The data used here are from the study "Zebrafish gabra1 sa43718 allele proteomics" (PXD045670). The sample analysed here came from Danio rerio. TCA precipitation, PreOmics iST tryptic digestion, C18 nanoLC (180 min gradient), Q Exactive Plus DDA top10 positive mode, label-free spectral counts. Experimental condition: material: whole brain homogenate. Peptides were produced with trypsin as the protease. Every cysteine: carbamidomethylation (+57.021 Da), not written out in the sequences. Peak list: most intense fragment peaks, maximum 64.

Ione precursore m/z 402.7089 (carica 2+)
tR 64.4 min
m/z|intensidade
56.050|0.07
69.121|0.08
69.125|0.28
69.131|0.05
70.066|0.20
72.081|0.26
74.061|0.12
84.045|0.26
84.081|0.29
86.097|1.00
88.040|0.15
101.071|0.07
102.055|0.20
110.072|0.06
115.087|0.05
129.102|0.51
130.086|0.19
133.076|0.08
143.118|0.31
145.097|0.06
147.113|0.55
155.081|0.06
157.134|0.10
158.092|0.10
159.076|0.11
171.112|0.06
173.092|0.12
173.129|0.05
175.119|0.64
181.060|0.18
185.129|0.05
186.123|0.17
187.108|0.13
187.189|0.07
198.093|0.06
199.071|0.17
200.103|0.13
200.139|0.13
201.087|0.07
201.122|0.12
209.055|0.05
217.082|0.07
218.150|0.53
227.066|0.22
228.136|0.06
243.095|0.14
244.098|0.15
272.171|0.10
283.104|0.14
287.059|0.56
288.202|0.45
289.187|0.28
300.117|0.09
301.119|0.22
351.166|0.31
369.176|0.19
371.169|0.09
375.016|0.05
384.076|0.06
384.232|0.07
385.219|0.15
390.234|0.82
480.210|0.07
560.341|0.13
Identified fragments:
147.113	y1+ +K
218.150	y2+ +A
289.187	y3+ +A
390.234	y4+ +T
560.341	y6+ +GI
129.102	y1-H2O+
130.086	y1-NH3+
200.139	y2-H2O+
201.122	y2-NH3+
187.108	y4-NH3++
227.066	b2-H2O+
102.055	a1+
217.082	a2+
74.061	immonium T
84.045	immonium E-H2O
84.081	immonium K-NH3
86.097	immonium L/I
88.040	immonium D
Match: EDGITAAK (99%)
Modifications: none; Elemental formula: C33H57N9O14; Precursor error: +0.9 ppm; Bond coverage: 5 of 7; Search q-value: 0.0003; Protein match: Guanine nucleotide-binding protein G(o) subunit alpha (gnao1a, F8W442)